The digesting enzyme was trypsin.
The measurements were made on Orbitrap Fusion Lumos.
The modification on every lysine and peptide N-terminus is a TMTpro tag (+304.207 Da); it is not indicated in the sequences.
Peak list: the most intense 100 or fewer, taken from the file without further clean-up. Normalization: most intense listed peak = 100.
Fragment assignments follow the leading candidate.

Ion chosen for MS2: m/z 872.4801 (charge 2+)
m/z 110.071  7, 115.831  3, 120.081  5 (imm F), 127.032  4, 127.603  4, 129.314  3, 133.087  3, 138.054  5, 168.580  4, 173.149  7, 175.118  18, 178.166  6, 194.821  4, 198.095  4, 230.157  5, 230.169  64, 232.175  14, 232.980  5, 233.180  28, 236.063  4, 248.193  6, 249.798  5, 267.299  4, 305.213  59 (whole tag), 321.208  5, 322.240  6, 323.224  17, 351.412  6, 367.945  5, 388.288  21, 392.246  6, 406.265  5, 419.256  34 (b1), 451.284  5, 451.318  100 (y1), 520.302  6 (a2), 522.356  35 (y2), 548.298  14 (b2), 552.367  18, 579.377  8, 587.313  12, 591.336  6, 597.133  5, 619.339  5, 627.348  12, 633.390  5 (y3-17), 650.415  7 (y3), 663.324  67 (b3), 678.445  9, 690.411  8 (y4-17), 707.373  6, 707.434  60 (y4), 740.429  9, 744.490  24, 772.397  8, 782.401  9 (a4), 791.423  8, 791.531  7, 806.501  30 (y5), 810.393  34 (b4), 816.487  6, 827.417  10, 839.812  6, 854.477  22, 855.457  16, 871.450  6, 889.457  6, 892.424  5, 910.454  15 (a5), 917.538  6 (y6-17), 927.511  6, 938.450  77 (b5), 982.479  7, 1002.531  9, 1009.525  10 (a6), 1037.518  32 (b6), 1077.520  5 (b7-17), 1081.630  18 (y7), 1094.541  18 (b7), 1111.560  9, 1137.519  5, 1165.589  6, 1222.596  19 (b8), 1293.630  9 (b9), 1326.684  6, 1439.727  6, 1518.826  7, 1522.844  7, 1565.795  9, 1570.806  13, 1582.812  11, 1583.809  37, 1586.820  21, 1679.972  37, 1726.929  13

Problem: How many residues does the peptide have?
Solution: A total of 10 residues.

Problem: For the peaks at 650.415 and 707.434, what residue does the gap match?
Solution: Gap of 57.019 observed, consistent with residue mass 57.021 for glycine (G).

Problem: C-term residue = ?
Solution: Lysine (K).

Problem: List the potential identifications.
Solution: NEDFQVGQAK
Confidence in the match: 99%